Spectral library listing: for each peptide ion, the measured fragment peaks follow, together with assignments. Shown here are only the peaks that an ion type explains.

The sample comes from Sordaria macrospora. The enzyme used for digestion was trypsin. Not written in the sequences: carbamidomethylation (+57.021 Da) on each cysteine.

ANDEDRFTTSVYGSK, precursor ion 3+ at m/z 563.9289
120.079 / 27 = immonium F
129.102 / 50 = y1-H2O
130.086 / 23 = y1-NH3
136.076 / 41 = immonium Y
147.113 / 33 = y1
169.060 / 39 = b2-NH3
186.087 / 41 = b2
216.134 / 11 = y2-H2O
234.144 / 26 = y2
291.166 / 67 = y3
454.229 / 100 = y4
553.297 / 32 = y5
630.812 / 10 = y11^2
640.329 / 61 = y6
684.259 / 20 = b6-NH3
741.379 / 45 = y7
752.847 / 17 = y13^2
Estimated confidence: 0.99

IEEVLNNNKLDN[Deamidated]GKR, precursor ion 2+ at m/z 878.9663
175.119 / 32 = y1
215.140 / 16 = a2
243.134 / 35 = b2
259.094 / 7 = EE internal
358.161 / 9 = EEV internal
360.236 / 100 = y3
372.177 / 57 = b3
443.252 / 13 = a4
457.252 / 12 = y4-H2O
471.245 / 27 = b4
475.263 / 81 = y4
584.328 / 6 = b5
587.306 / 9 = y10^2
590.289 / 20 = y5
643.844 / 24 = y11^2
693.379 / 21 = y12^2
703.375 / 18 = y6
757.899 / 26 = y13^2
812.421 / 9 = b7
822.424 / 13 = y14^2
831.468 / 11 = y7
870.453 / 25 = precursor-NH3^2
945.513 / 17 = y8
1059.557 / 33 = y9
1156.571 / 25 = y10-NH3
1167.631 / 9 = b10
1173.599 / 71 = y10
1269.657 / 14 = y11-NH3
1282.669 / 43 = b11
1286.678 / 58 = y11
1368.715 / 6 = y12-NH3
1397.688 / 52 = b12
1496.785 / 16 = y13-H2O
1514.781 / 8 = y13
1582.807 / 12 = b14
Estimated confidence: 0.98

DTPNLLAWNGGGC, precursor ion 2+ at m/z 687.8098
133.043 / 13 = immonium C(cam)
159.092 / 24 = immonium W
179.048 / 100 = y1
189.086 / 11 = a2
212.102 / 73 = PN internal
236.070 / 73 = y2
258.123 / 11 = AW internal
286.114 / 18 = NGGG internal
293.092 / 19 = y3
325.186 / 75 = PNL internal
350.112 / 44 = y4
438.268 / 19 = PNLL internal
447.129 / 11 = y5-NH3
464.155 / 50 = y5
509.308 / 13 = PNLLA internal
523.252 / 16 = b5-H2O
541.261 / 35 = b5
633.206 / 19 = y6-NH3
636.333 / 26 = b6-H2O
650.235 / 43 = y6
654.343 / 16 = b6
704.241 / 12 = y7-NH3
721.270 / 18 = y7
725.380 / 12 = b7
1007.489 / 13 = b9-H2O
Estimated confidence: 0.99